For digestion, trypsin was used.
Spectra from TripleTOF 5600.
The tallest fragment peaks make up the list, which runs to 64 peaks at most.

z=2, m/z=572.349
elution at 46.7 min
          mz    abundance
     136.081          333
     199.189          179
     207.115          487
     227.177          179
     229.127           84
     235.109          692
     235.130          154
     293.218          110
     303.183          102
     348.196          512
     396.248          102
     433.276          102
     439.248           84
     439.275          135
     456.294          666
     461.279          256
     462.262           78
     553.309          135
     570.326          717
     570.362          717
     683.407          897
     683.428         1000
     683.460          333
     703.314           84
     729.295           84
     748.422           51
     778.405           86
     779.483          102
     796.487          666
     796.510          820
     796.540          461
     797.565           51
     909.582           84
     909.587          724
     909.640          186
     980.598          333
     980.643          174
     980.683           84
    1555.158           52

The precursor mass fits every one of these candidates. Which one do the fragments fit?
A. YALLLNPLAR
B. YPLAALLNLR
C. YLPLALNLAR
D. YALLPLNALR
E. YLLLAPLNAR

Candidate A. b and y ions that find a matching peak: 9 for A, 1 for B, 1 for C, 7 for D and 2 for E.

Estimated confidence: 0.99
Marked peaks:
m/z 683.428: y6
m/z 796.510: y7
m/z 909.587: y8
m/z 570.326: y5
m/z 235.109: b2
m/z 456.294: y4
m/z 348.196: b3
m/z 207.115: a2
m/z 136.081: a1
m/z 461.279: b4
m/z 227.177: int(LL)
m/z 980.643: y9
m/z 439.275: y4-NH3
m/z 553.309: y5-NH3
m/z 779.483: y7-NH3
m/z 229.127: y2-NH3